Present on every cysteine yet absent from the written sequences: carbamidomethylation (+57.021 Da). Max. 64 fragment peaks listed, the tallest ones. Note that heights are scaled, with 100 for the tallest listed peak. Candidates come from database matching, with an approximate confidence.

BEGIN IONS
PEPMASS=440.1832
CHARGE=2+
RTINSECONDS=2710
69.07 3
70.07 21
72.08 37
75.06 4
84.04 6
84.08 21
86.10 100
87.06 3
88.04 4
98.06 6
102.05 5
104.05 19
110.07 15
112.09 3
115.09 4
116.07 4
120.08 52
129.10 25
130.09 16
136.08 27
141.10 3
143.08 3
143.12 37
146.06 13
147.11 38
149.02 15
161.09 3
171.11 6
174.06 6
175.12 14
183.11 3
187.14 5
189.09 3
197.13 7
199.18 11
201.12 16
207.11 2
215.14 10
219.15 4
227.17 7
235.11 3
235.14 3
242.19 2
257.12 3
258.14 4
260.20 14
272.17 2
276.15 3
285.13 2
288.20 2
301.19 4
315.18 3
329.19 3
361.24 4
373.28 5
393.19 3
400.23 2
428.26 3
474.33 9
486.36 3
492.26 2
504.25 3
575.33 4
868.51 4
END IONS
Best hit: [+42.0106]-MDSPMEK
Confidence in the match: 99%
Modifications: acetylation on the N-terminus
Mass error: +0.5 ppm
Intensity explained: 27%
Backbone bonds with an ion: 4 of 6
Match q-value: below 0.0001
Protein match: Antigen Sm21.7 (SM21.7, P32070)
Position in protein: 1-7
Species: Schistosoma mansoni
Neutral mass: 878.352 Da
Order taken from the database: D2-S3, P4-M5
Annotated peaks: 70.07 = P immonium, 84.04 = E-H2O immonium, 84.08 = K-NH3 immonium, 88.04 = D immonium, 102.05 = E immonium, 104.05 = M immonium, 129.10 = y1-H2O+, 130.09 = y1-NH3+, 146.06 = a1+, 147.11 = y1+, 174.06 = b1+, 258.14 = y2-H2O+, 276.15 = y2+, 504.25 = y4+

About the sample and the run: Sample origin: Schistosoma mansoni. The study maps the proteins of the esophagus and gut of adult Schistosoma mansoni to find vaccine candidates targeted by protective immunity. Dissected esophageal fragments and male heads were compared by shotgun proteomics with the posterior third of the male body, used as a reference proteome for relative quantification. Recorded for this sample: material: male posterior third (back end); time: adult, 45 days after mouse infection; sex: male. enzyme=trypsin.